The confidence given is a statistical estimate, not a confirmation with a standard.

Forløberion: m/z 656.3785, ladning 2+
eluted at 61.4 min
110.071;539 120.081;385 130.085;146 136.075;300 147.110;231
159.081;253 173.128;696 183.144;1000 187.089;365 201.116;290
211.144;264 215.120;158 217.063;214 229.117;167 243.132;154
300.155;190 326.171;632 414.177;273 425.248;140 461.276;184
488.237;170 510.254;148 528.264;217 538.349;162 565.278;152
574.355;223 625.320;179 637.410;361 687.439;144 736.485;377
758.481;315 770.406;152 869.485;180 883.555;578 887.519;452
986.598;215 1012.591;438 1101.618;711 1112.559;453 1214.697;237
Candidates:
  PLDVEAIINTVK	99%
PTMs: none; Precursor error: -1.6 ppm; Intensity explained: 33%; Measured neutral mass: 1310.742 Da
Ions assigned: [(1101.618, "y10"), (326.171, "b3"), (887.519, "y8"), (758.481, "y7"), (211.144, "b2"), (1214.697, "y11"), (147.110, "y1"), (574.355, "y5"), (986.598, "y9"), (300.155, "internal-VEA"), (461.276, "y4"), (625.320, "b6"), (130.085, "y1-NH3"), (687.439, "y6")]

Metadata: Enzyme used for proteolysis: trypsin.